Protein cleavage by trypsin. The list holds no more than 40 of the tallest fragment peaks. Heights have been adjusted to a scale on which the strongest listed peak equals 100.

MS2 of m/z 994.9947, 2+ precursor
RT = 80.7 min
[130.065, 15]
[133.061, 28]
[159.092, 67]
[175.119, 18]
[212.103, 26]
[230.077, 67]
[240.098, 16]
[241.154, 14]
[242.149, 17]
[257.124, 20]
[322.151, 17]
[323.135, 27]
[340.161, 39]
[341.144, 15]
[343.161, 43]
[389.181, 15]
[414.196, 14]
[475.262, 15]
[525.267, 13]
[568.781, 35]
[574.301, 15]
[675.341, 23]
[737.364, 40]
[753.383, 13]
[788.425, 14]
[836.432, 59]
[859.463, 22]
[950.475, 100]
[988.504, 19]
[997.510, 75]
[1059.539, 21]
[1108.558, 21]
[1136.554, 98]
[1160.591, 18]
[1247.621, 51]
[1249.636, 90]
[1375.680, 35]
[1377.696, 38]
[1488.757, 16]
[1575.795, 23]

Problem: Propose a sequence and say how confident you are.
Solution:
#1 DNLASLQSTAEALAEQTAR: 99%

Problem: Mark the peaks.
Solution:
y1 175.119
y4 475.262
y6 675.341
y7 788.425
y8 859.463
y9 988.504
y10 1059.539
y11 1160.591
y12 1247.621
y13 1375.680
y14 1488.757
y15 1575.795
b2 230.077
b3 343.161
b4 414.196

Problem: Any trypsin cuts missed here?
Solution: No, none.

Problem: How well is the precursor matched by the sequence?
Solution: m/z calculated: 994.9978. Resulting error: -3.1 ppm.

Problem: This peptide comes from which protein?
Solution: Coiled-coil domain-containing protein 22 homolog (PTSG_03231, F2U4L3, Salpingoeca rosetta), residues 347 to 365.

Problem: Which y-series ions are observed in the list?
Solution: y1, y4, y6, y7, y8, y9, y10, y11, y12, y13, y14 and y15.